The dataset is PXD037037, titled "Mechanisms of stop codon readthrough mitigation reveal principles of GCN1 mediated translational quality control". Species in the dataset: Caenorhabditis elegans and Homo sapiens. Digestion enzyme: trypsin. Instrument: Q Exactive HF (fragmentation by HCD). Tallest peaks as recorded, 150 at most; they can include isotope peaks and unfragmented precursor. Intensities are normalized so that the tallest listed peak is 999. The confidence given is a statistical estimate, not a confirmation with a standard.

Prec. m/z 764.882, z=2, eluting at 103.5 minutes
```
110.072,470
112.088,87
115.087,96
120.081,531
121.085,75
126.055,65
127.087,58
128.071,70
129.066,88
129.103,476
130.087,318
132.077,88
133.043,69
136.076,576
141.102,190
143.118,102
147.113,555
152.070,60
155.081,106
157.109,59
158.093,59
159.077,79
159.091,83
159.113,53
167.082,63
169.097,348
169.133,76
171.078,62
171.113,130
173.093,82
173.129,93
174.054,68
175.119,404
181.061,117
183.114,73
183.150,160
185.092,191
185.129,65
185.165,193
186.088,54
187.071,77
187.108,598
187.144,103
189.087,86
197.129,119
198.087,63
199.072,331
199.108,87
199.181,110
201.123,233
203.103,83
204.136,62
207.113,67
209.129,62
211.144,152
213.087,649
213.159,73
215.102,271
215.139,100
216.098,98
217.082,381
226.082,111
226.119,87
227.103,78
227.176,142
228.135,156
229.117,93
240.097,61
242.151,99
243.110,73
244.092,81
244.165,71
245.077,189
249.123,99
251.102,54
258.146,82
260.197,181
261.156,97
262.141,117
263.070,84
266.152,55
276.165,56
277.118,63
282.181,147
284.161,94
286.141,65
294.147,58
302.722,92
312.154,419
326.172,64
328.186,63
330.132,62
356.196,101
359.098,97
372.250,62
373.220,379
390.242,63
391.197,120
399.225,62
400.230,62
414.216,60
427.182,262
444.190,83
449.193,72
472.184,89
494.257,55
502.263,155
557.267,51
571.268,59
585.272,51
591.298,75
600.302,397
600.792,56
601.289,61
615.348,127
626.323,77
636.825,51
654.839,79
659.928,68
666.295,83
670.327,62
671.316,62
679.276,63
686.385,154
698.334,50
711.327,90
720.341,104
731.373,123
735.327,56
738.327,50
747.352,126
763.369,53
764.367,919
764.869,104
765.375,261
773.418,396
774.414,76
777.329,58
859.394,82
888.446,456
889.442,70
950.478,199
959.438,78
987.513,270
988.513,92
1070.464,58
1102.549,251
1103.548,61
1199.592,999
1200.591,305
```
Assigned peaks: 112.088: Imm-R-NH3; 157.109: y1-H2O; 158.093: y1-NH3; 175.119: y1; 189.087: a2; 199.072: b2-H2O; 217.082: b2; 276.165: y2; 312.154: b3-H2O; 326.172: int. IPD; 330.132: int. DVD; 356.196: y3-NH3; 373.220: y3; 427.182: int. PDVD; 494.257: y9++; 502.263: y4; 591.298: y11-H2O++; 600.302: y11++; 615.348: y5; 686.385: y6; 738.327: b7-H2O; 773.418: y7; 888.446: y8; 889.442: y8 isotope; 987.513: y9; 988.513: y9 isotope; 1102.549: y10; 1103.548: y10 isotope; 1199.592: y11; 1200.591: y11 isotope
Ranked matches:
1. ESIPDVDSALEPTR	99%
Modified residues: none | Calculated monoisotopic mass: 1527.7417 Da | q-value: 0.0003 | Species: Caenorhabditis elegans | Precursor neutral mass: 1527.749 Da